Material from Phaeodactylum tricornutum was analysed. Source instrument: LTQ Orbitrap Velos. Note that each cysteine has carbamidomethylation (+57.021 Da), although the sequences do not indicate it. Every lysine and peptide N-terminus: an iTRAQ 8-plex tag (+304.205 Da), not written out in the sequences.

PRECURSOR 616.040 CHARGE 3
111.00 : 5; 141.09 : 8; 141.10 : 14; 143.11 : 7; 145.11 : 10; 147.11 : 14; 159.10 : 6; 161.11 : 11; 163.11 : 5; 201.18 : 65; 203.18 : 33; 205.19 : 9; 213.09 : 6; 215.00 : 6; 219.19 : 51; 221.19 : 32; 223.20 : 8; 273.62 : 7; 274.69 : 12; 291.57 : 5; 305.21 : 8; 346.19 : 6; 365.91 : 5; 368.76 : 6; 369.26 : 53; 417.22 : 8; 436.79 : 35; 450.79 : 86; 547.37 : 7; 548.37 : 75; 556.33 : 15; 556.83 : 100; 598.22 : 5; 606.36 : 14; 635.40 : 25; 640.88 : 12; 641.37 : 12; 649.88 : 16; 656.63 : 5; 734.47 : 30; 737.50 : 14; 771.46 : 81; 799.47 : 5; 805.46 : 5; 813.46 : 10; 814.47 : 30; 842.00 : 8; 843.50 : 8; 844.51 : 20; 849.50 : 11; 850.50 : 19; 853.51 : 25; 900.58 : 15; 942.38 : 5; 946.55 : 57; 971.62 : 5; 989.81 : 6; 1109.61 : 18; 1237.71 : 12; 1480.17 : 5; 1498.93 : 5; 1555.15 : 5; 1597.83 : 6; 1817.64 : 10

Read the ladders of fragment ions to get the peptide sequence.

A precursor at m/z 616.040 with charge 3+ means a neutral mass of 1845.098 Da.

y ions in order from the C-terminus, measured from water plus a proton (19.018):
y2 548.37: +529.35 = a gap that fits K(+304.21) + P (order open)
y3 635.40: +87.03 = S
y4 734.47: +99.07 = V
y5 849.50: +115.03 = D
y6 946.55: +97.05 = P
y7 1109.61: +163.06 = Y
From the last y ion to the whole peptide (MH+): 736.50 = K(+304.21) with the terminal +304.21

b series, N-terminal end first, starting from the mass of a proton (1.007):
b1 737.50: +736.49 = K(+304.21) with the terminal +304.21
b2 900.58: +163.08 = Y

That gives KYPDVS[529.35]; these steps do not settle the rest.

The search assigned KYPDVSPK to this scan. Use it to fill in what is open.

529.35: PK(itraq8), 529.353 by calculation
Peptide mass: 1845.113 Da (calculated).

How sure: very high
Fragment matches: 556.83 b4++ | 450.79 b2++ | 548.37 y2 | 946.55 y6 | 369.26 b1++ | 734.47 y4 | 635.40 y3 | 1109.61 y7 | 649.88 b6++ | 900.58 b2 | 606.36 b5++ | 737.50 b1 | 641.37 b6-NH3++ | 274.69 y2++ | 640.88 b6-H2O++ | 849.50 y5 | 305.21 whole tag | 213.09 PD internal